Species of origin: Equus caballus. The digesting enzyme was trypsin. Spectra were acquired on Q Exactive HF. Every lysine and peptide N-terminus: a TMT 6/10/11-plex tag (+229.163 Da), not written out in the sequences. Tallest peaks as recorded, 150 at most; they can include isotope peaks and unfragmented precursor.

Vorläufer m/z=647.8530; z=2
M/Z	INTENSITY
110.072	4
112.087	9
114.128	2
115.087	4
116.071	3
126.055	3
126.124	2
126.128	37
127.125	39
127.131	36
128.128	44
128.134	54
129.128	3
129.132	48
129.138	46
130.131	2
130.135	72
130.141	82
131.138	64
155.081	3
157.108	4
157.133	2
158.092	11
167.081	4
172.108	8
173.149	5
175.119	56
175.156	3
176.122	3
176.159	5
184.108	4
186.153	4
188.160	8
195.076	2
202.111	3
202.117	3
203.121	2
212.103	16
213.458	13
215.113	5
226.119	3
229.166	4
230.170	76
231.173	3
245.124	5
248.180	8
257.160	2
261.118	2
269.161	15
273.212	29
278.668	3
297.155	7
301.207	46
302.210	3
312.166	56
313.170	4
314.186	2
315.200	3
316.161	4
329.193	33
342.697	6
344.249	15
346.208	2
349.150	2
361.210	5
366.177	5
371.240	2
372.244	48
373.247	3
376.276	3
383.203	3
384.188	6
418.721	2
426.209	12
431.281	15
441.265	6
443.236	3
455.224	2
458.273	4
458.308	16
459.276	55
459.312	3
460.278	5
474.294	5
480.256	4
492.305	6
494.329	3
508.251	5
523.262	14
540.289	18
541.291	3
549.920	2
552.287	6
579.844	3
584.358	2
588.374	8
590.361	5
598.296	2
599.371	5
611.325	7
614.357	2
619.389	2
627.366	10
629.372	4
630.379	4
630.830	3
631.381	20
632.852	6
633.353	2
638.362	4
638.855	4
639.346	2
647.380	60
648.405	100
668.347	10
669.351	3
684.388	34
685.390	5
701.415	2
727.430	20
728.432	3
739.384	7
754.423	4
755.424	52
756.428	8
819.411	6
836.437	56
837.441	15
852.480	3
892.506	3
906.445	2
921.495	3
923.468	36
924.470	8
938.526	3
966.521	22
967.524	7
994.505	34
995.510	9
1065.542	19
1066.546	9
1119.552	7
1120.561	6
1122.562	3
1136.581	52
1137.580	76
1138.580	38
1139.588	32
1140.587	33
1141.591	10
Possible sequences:
1. AASPAGAPNPGR (0.99)
Modified residues: only the fixed ones | Calculated monoisotopic mass: 1293.6992 Da | Mass error: -6.0 ppm | Organism: Equus caballus | Measured neutral mass: 1293.691 Da | Residues the ladder does not order: P10-G11
Ion assignments: 112.087 is imm R-NH3, 126.124 is reporter ion, 126.128 is reporter ion, 127.125 is reporter ion, 127.131 is reporter ion, 128.128 is reporter ion, 128.134 is reporter ion, 129.128 is reporter ion, 129.132 is reporter ion, 129.138 is reporter ion, 130.131 is reporter ion, 130.135 is reporter ion, 130.141 is reporter ion, 131.138 is reporter ion, 155.081 is internal-PG, 157.108 is y1-H2O, 158.092 is y1-NH3, 175.119 is y1, 176.122 is y1 iso1, 184.108 is internal-PN-CO, 212.103 is internal-PN, 215.113 is y2-NH3, 226.119 is internal-PAG, 230.170 is cleaved tag, 231.173 is cleaved tag iso1, 273.212 is a1, 297.155 is internal-PAGA, 301.207 is b1, 302.210 is b1 iso1, 312.166 is y3-NH3, 313.170 is y3-NH3 iso1, 329.193 is y3, 344.249 is a2, 366.177 is internal-PNPG, 372.244 is b2, 373.247 is b2 iso1, 418.721 is y9++, 426.209 is y4-NH3, 431.281 is a3, 441.265 is b3-H2O, 443.236 is y4, 459.276 is b3, 460.278 is b3 iso1, 508.251 is internal-PAGAPN, 523.262 is y5-NH3, 540.289 is y5, 541.291 is y5 iso1, 599.371 is a5, 611.325 is y6, 627.366 is b5, 638.855 is precursor-H2O++, 639.346 is precursor-NH3++, 668.347 is y7, 669.351 is y7 iso1, 684.388 is b6, 685.390 is b6 iso1, 727.430 is a7, 728.432 is a7 iso1, 739.384 is y8, 755.424 is b7, 756.428 is b7 iso1, 819.411 is y9-NH3, 836.437 is y9, 837.441 is y9 iso1, 852.480 is b8, 906.445 is y10-NH3, 923.468 is y10, 924.470 is y10 iso1, 938.526 is a9, 966.521 is b9, 967.524 is b9 iso1, 994.505 is y11, 995.510 is y11 iso1